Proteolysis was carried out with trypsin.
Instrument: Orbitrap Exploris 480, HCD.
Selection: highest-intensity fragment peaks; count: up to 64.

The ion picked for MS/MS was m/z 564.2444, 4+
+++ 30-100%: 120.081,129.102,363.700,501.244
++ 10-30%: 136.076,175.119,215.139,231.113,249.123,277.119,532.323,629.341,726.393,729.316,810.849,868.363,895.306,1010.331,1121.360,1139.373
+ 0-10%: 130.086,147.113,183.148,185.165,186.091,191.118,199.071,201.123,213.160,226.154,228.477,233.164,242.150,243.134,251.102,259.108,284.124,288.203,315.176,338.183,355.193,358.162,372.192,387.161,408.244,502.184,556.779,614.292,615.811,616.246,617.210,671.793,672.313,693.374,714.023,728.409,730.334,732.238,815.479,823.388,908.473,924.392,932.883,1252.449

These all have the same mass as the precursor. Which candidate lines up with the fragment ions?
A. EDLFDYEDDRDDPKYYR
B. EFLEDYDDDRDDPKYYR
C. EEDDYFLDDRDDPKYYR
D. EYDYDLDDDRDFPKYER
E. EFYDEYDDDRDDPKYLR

B fits best. Looking at matched b and y ions, we get 11 for A, 14 for B, 10 for C, 1 for D and 3 for E.

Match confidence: 0.99
What each peak is: 120.08 -> Imm-F, 136.08 -> Imm-Y, 175.12 -> y1, 215.14 -> int LE-CO, 226.15 -> int PK, 243.13 -> int LE, 249.12 -> a2, 259.11 -> b2-H2O, 277.12 -> b2, 315.18 -> y4++, 338.18 -> y2, 358.16 -> int LED, 363.70 -> y5++, 372.19 -> b3-H2O, 387.16 -> int DDR, 501.24 -> y3, 556.78 -> y8++, 614.29 -> y9++, 629.34 -> y4, 726.39 -> y5, 729.32 -> y11++, 810.85 -> y12++, 868.36 -> y13++, 932.88 -> y14++